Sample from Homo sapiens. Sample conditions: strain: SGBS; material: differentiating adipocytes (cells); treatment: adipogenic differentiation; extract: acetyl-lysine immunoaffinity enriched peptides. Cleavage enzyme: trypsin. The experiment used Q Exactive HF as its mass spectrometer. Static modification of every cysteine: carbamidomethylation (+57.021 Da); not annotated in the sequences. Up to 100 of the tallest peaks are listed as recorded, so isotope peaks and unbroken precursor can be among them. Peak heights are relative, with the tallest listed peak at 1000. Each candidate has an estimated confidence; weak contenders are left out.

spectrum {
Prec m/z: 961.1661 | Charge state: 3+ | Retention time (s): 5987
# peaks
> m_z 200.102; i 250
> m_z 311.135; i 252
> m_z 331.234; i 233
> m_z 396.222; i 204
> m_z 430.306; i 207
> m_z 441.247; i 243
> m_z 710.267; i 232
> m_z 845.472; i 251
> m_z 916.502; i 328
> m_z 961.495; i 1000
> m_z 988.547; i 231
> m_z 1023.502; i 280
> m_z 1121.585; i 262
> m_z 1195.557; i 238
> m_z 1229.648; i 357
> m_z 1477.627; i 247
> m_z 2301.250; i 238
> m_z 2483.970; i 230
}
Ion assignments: b2 (200.10); b3-17 (311.14); y3 (331.23); y4 (430.31); b4 (441.25); y9 (845.47); y10 (916.50); b10-18 (1023.50); y13 (1229.65)
Peptide call: QAQILASEAEK[+42.0106]AEQINQAAGEASAVLAK - 0.90
PTMs: acetylation on K11 | Formula: C122H205N35O45 | Calculated mass: 2880.4829 Da | Precursor error: -2.2 ppm | Share of listed intensity explained: 45% | Backbone bonds with an ion: 7 of 27 | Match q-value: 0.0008 | Species: Homo sapiens | Observed mass: 2880.476 Da